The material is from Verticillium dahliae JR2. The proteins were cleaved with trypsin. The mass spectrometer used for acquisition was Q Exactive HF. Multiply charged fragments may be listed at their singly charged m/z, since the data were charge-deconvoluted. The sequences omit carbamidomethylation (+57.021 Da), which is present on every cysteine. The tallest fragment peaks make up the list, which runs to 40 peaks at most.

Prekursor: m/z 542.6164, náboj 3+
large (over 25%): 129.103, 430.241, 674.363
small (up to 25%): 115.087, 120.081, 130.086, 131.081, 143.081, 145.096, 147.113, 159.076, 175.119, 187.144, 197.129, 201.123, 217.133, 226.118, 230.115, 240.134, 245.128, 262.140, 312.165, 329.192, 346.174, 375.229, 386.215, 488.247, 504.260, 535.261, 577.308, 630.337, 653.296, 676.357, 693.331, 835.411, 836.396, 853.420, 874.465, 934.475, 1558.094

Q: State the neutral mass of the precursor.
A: Result 1624.827 Da; calc: (m/z − 1.00728) × 3.

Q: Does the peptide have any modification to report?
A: Nope.

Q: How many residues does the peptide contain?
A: The peptide is 17 residues long.

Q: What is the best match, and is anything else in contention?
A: AASAAGHSVTVPFTPGR (confidence 99%)

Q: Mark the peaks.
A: y1 = 175.12; y3 = 329.19; y4 = 430.24; y5 = 577.31; y6 = 674.36; b2 = 143.08; b3 = 230.12; b8 = 653.30; b10 = 853.42; y3-NH3 = 312.17; b10-H2O = 835.41; b11-H2O = 934.48; a2 = 115.09; int AS-CO = 131.08; int AS = 159.08; int VP = 197.13; int VT = 201.12; int PF-CO = 217.13; int PF = 245.13; int PFT = 346.17; imm(F) = 120.08

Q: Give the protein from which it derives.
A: Catalase-peroxidase (katG, A0A2J8CR15), residues 565 to 581.

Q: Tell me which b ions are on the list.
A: b2, b3, b8 and b10.

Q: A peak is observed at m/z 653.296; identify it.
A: Peak at m/z 653.296, assigned b8: the first 8 residues (AASAAGHS), charge 1+.

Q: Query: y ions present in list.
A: y1, y3, y4, y5 and y6.